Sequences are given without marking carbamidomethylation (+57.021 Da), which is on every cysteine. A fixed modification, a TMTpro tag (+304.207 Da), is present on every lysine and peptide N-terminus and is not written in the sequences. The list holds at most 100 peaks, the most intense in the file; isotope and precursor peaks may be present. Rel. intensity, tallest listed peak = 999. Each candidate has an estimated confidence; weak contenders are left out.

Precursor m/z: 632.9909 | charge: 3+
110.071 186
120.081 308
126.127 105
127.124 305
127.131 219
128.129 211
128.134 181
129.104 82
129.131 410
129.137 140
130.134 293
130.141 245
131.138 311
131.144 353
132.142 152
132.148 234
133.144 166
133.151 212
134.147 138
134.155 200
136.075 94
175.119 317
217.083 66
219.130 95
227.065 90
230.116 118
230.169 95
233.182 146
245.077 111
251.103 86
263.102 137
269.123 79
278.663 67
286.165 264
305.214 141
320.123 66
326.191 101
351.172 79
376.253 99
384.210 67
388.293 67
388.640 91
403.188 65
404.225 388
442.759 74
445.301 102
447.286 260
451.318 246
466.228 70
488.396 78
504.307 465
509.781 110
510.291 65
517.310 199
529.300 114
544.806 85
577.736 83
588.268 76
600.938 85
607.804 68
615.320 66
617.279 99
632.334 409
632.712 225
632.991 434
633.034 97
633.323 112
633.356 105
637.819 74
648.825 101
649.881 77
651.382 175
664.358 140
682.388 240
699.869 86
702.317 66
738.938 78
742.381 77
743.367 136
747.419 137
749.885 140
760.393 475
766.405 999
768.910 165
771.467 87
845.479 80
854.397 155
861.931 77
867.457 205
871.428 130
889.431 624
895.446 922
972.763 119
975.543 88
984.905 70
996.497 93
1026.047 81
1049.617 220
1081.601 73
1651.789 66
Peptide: AAGFDEIEQDLTQR (confidence 0.99)
Molecular formula: C75[13C]7H130N20[15N]2O29 | Error: -2.2 ppm | Backbone bonds with an ion: 11 of 13 | Protein: Antiviral innate immune response receptor RIG-I (RIGI, O95786) | Protein positions: 576-589 | Species: Homo sapiens | Neutral mass: 1895.951 Da | Residues the ladder does not order: Q9-D10, T12-Q13
Fragment matches: 120.08 F immonium, 126.13 reporter, 127.12 reporter, 127.13 reporter, 128.13 reporter, 128.13 reporter, 129.13 reporter, 129.14 reporter, 130.13 reporter, 130.14 reporter, 131.14 reporter, 131.14 reporter, 132.14 reporter, 132.15 reporter, 133.14 reporter, 133.15 reporter, 134.15 reporter, 134.16 reporter, 175.12 y1, 217.08 internal DE-CO, 227.07 internal DE-H2O, 230.12 internal TQ, 245.08 internal DE, 263.10 internal FD, 305.21 cleaved tag, 320.12 internal GFD, 376.25 b1, 404.23 y3, 447.29 b2, 504.31 b3, 517.31 y4, 615.32 y5-NH3, 632.99 p+++, 633.32 p+++ 13C, 651.38 b4, 742.38 y6-H2O, 743.37 y6-NH3, 760.39 y6, 766.41 b5, 867.46 a6, 871.43 y7-H2O, 889.43 y7, 895.45 b6

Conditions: Derived from Homo sapiens. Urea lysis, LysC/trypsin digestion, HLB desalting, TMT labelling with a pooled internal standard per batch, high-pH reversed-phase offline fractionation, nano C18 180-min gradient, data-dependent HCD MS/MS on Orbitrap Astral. Experimental condition: run type: fraction series; material: spinal cord tissue; extract: high-pH reversed-phase peptide fraction; fraction: 43. The proteins were cleaved with trypsin. Run on Orbitrap Astral, fragmented with HCD.